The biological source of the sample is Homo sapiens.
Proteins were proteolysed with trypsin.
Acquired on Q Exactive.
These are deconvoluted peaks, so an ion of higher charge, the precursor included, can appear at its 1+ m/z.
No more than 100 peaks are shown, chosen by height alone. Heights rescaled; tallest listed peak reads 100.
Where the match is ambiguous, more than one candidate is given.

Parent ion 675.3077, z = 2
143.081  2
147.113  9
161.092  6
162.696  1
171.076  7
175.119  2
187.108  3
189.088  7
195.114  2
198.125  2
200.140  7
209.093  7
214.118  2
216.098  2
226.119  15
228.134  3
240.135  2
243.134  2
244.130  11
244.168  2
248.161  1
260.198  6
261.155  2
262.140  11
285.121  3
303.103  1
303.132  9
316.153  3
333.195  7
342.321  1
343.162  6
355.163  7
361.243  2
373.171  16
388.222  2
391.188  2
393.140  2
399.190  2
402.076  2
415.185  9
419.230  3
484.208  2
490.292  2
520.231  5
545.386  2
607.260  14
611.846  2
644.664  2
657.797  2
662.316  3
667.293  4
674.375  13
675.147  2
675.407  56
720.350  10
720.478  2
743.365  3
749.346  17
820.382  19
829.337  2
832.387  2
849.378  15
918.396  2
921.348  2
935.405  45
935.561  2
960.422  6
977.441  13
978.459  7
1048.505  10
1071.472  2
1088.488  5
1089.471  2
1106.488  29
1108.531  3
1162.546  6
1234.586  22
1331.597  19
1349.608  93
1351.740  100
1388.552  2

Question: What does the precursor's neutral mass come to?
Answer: 1348.601 Da, calculated as (m/z − 1.00728) × 2.

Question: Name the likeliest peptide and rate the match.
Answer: DKEQELSEEDK (0.99)

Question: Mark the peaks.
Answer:
147.113  y1
226.119  b2-H2O
244.130  b2
262.140  y2
355.163  b3-H2O
373.171  b3
391.188  y3
484.208  b4-NH3
520.231  y4
607.260  y5
720.350  y6
743.365  b6
849.378  y7
960.422  y8-NH3
977.441  y8
1071.472  b9-NH3
1088.488  b9
1089.471  y9-NH3
1106.488  y9
1234.586  y10
1349.608  p

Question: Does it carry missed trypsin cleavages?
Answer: missed=1; after K2.